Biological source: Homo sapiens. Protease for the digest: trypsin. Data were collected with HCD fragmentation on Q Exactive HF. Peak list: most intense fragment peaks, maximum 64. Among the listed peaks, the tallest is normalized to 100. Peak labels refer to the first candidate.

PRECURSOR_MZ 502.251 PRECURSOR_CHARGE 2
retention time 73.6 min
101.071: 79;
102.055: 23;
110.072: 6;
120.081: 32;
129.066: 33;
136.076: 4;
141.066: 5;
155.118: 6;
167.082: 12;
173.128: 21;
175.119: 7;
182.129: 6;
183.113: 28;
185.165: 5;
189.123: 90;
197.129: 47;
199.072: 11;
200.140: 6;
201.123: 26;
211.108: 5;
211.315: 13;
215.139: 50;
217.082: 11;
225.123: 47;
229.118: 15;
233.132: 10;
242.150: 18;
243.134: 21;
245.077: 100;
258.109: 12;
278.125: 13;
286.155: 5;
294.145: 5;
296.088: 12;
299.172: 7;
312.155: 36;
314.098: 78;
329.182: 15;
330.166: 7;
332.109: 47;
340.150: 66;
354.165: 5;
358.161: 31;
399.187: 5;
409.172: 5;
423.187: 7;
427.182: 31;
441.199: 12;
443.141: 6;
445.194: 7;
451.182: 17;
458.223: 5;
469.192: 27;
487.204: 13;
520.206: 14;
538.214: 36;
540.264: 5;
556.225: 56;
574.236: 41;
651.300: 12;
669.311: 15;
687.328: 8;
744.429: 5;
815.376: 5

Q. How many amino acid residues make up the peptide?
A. A total of 9 residues.

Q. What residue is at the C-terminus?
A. A, alanine.

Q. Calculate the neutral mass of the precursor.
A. Take the m/z, subtract 1.00728, multiply what remains by 2, and you get 1002.487 Da.

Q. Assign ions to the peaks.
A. {"y2": 189.123, "b2": 243.134, "b3": 358.161, "b4": 487.204, "b5": 574.236, "b7": 815.376, "y3-H2O": 299.172, "b2-H2O": 225.123, "b3-H2O": 340.150, "b4-H2O": 469.192, "b5-H2O": 556.225, "b6-H2O": 669.311, "a1": 102.055, "a2": 215.139, "a3": 330.166, "internal DES-H2O": 314.098, "internal SLQ": 329.182, "internal DES": 332.109, "internal LDES": 445.194, "internal ESLQ": 458.223, "immonium Q": 101.071}

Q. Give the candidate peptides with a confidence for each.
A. ELDESLQVA (99%)

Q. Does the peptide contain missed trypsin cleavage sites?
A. No missed cleavages.

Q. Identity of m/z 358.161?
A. Ion: b3. m/z: 358.161. Corresponds to the first 3 residues (ELD), charge 1+.

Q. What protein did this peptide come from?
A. Clusterin (CLU, P10909), residues 326 to 334.

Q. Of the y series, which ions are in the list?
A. y2.